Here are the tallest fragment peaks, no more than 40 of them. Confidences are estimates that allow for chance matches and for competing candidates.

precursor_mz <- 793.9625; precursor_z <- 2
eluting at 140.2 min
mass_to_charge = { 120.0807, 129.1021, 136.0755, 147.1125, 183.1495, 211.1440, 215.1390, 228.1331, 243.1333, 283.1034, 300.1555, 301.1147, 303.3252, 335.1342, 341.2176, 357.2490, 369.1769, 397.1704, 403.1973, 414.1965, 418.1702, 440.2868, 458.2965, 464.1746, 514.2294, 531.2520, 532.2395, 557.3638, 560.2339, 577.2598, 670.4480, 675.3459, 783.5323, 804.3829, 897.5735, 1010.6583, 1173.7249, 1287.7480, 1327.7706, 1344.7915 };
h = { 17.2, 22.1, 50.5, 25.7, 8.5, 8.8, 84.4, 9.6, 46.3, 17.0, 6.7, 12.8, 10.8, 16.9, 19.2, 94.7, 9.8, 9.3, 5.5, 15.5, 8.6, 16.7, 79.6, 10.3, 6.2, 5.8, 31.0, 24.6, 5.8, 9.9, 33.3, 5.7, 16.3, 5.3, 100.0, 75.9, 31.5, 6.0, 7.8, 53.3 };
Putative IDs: {"LEGNYINLLVTPIK": "99%"}
Modifications: none | Calculated mass: 1585.9079 Da | Precursor error: +1.6 ppm | Intensity explained: 90% | Bond coverage: 11 of 13 | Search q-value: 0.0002 | Neutral mass: 1585.910 Da
Labelled peaks:
129.10: y1-H2O
136.08: Imm-Y
147.11: y1
183.15: internal PI-CO
211.14: internal PI
215.14: a2
228.13: internal IN
243.13: b2
283.10: internal EGN-H2O
300.16: b3
301.11: internal EGN
335.13: internal GNY
341.22: internal INL
357.25: y3
397.17: b4-NH3
414.20: b4
440.29: y4-H2O
458.30: y4
464.17: internal EGNY
557.36: y5
560.23: b5-NH3
577.26: b5
670.45: y6
783.53: y7
804.38: b7
897.57: y8
1010.66: y9
1173.72: y10
1327.77: y12-NH3
1344.79: y12

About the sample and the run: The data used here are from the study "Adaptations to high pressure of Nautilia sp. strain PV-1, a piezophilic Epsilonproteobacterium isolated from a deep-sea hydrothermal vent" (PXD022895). Taxon: Nautilia sp. PV-1. Recorded for this sample: strain: PV-1; material: cells; genome: NZ_CP026530. The digest was prepared with trypsin. Source instrument: Q Exactive HF.